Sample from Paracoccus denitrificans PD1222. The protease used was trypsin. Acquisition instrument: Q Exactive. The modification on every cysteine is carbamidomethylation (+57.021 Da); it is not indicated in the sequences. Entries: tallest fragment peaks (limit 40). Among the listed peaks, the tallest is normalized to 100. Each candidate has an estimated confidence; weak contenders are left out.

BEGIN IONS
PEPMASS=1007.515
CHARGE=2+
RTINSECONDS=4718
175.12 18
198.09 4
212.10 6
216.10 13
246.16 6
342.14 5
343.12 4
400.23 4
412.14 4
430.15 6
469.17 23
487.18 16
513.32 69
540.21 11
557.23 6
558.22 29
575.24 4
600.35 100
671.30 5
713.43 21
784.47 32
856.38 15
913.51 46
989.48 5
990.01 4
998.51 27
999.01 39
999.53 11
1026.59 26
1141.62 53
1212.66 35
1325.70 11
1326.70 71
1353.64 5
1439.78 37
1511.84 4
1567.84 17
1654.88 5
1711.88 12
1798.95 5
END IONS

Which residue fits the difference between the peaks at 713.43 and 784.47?
The gap equals 71.04 and corresponds to alanine (A), which has a residue mass of 71.04.

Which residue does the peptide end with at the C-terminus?
Arginine (R).

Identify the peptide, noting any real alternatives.
- QSSGSGALNADIEAISPGIAR (0.99)

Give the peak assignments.
y1 175.12 | b2-H2O 198.09 | b2 216.10 | y2 246.16 | b4-H2O 342.14 | b4-NH3 343.12 | b5-NH3 430.15 | b6-NH3 487.18 | y5 513.32 | b7-H2O 557.23 | b7-NH3 558.22 | b7 575.24 | y6 600.35 | b8-NH3 671.30 | y7 713.43 | y8 784.47 | b10-NH3 856.38 | y9 913.51 | parent-H2O²⁺ 998.51 | parent-NH3²⁺ 999.01 | y10 1026.59 | y11 1141.62 | y12 1212.66 | y13 1326.70 | y14 1439.78 | y16 1567.84 | y17 1654.88